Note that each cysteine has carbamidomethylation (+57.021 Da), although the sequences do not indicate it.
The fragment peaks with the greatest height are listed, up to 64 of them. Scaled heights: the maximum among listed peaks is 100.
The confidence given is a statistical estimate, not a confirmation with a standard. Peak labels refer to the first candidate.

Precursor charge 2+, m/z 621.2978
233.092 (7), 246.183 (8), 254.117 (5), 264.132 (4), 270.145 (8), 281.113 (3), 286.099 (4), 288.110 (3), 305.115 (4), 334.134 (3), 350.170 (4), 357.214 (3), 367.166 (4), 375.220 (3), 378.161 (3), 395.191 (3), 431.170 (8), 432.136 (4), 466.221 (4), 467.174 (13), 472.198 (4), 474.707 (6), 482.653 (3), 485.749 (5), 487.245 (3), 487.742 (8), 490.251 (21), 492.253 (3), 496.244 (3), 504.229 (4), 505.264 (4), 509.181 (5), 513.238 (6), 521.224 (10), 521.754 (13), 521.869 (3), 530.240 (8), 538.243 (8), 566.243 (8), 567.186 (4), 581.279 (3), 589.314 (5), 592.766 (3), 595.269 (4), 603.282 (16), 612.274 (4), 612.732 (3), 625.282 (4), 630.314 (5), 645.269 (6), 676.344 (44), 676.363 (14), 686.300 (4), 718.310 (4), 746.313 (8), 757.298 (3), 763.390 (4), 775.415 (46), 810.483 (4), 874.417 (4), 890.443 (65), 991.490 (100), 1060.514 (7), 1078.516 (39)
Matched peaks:
  246.183 y2 +VK
  375.220 y3 +E
  490.251 y4 +D
  589.314 y5 +V
  676.344 y6 +S
  775.415 y7 +V
  890.443 y8 +D
  991.490 y9 +T
  496.244 y9++
  1078.516 y10 +S
  467.174 b4
  566.243 b5 +V
  357.214 y3-H2O
  487.245 y9-H2O++
  487.742 y9-NH3++
  1060.514 y10-H2O
  233.092 b2-H2O
  334.134 b3-H2O
  538.243 a5
Matches: {"YSTDVSVDEVK": "confident"}
Modifications: none; Calculated mass: 1240.5823 Da; Mass error: -1.0 ppm; From protein: Glutamate dehydrogenase 1, mitochondrial (GLUD1, P00366); Protein's organism: Bos taurus; Stretches of unproven order: V10-K11

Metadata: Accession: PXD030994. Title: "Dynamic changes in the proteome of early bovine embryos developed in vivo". Organism: Bos taurus. Embryo pools lysed, reduced, alkylated and Trypsin/LysC digested with PreOmics iST kit; one embryo-equivalent (~300 ng) on Aurora C18 nanoLC column, 120 min gradient, timsTOF Pro DDA-PASEF; spectral counting quantification. The sample was digested using trypsin. MS used: timsTOF Pro.